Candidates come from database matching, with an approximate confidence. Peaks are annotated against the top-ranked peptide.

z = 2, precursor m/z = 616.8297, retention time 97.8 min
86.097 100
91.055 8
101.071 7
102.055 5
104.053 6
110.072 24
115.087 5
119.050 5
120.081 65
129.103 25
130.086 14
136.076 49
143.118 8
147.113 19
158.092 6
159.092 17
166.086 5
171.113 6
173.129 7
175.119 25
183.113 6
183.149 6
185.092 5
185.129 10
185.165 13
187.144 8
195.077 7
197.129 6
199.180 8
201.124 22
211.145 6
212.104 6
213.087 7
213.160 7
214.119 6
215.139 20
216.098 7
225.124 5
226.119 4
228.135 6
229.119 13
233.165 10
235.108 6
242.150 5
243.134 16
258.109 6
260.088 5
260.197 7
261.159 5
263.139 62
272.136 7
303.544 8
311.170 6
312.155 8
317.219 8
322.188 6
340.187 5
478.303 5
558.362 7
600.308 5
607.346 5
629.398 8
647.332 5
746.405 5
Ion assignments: 86.097 [imm. L/I]; 120.081 [imm. F]; 129.103 [y1-H2O+]; 147.113 [y1+]; 130.086 [y1-NH3+]; 312.155 [PDV internal]; 260.197 [y2+]; 195.077 [b2-NH3+]; 212.104 [b2+]; 102.055 [imm. E]; 607.346 [y5+]; 478.303 [y4+]
Possible peptides:
1. NPDVTVEAFLK, very strong
Mods: none
Elemental formula: C56H89N13O18
Monoisotopic mass: 1231.6449 Da
Error: -0.0 ppm
Intensity explained: 33%
Taxon: Staphylococcus aureus

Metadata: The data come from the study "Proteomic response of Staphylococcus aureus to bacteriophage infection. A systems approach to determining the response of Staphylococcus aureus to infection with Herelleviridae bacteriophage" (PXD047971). This one is from Staphylococcus aureus. Peptides were generated by digestion with trypsin. Run on Q Exactive HF.